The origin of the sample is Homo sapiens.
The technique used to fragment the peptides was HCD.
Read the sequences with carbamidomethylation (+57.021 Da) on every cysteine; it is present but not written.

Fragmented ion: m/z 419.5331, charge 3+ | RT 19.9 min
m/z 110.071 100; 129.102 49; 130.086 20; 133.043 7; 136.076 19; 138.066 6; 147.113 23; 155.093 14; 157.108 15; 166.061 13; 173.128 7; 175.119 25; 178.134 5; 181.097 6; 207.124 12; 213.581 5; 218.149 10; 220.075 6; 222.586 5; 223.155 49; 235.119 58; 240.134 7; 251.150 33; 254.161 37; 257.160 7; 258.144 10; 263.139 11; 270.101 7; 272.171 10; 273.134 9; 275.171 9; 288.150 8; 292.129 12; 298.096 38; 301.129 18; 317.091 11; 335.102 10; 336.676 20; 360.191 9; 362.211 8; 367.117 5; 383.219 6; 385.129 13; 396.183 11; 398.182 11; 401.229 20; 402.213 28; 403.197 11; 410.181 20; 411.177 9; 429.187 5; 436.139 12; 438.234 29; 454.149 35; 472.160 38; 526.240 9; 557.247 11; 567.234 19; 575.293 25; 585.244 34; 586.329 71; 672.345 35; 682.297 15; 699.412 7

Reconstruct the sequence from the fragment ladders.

The precursor's neutral mass is 1255.577 Da, given m/z 419.5331 and charge 3+.

y-ion series, C-terminus onward, starting at 19.018 (water plus a proton):
y1 147.113: +128.095 = K
y2 275.171: +128.058 = Q
y3 438.234: +163.063 = Y
y4 575.293: +137.059 = H
y5 672.345: +97.052 = P
The gap from the last y ion to the whole peptide (MH+) is 584.24, which corresponds to an open gap

b-ion series, N-terminus onward, starting at 1.007 (a proton):
b2 298.096: +297.089 = maybe C(+57.02) + H; order not shown
b3 385.129: +87.033 = S
b4 472.160: +87.031 = S
b5 585.244: +113.084 = L/I
b6 682.297: +97.053 = P

Partial sequence: [297.089 Da]SSLPHYQK. Read L as L or I.

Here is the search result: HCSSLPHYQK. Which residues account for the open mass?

297.089: HC(+57.02), 297.090 by calculation
Whole peptide: calculated 1255.577 Da, measured 1255.577.

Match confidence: 0.99
Ion assignments:
y1+: 147.113
y2+: 275.171
y3+: 438.234
y4+: 575.293
y4++: 288.150
y5+: 672.345
y5++: 336.676
b2+: 298.096
b3+: 385.129
b4+: 472.160
b5+: 585.244
b6+: 682.297
b7++: 410.181
y1-H2O+: 129.102
y1-NH3+: 130.086
y2-H2O+: 257.160
y2-NH3+: 258.144
b3-H2O+: 367.117
b4-H2O+: 454.149
b5-H2O+: 567.234
a2+: 270.101
a5+: 557.247
PH-CO internal: 207.124
PH internal: 235.119
HY-CO internal: 273.134
YQ internal: 292.129
HY internal: 301.129
CSS-H2O internal: 317.091
CSS internal: 335.102
PHY internal: 398.182
HYQ internal: 429.187
PHYQ internal: 526.240
immonium H: 110.071
immonium C(cam): 133.043
immonium Y: 136.076